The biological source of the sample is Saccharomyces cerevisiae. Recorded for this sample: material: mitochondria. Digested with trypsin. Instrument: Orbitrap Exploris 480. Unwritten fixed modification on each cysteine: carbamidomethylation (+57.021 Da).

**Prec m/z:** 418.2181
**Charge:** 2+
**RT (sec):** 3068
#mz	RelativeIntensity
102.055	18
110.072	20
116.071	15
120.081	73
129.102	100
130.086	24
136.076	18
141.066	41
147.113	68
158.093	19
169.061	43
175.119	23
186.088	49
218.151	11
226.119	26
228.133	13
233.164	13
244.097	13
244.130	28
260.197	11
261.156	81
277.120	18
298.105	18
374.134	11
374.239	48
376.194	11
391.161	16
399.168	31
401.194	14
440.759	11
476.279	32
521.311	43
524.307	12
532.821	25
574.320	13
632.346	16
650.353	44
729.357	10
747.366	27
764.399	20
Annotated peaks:
- immonium E, 102.055
- immonium F, 120.081
- y1-H2O, 129.102
- y1-NH3, 130.086
- y1, 147.113
- a2, 158.093
- b2-NH3, 169.061
- b2, 186.088
- internal LN, 228.133
- y2-NH3, 244.130
- y2, 261.156
- internal EF, 277.120
- b3-NH3, 298.105
- y3, 374.239
- internal NEF, 391.161
- y4, 521.311
- y5-H2O, 632.346
- y5, 650.353
- y6-NH3, 747.366
- y6, 764.399
ID: ANEFLNK
Probability: 99%
Other candidates: none found
Formula: C37H58N10O12
Theoretical neutral mass: 834.4236 Da
Precursor error: -2.3 ppm
Share of listed intensity explained: 68%
Backbone bonds with an ion: 6 of 6
Protein's organism: Saccharomyces cerevisiae
Specificity: one end was not made by the enzyme
Order not shown by the fragments: none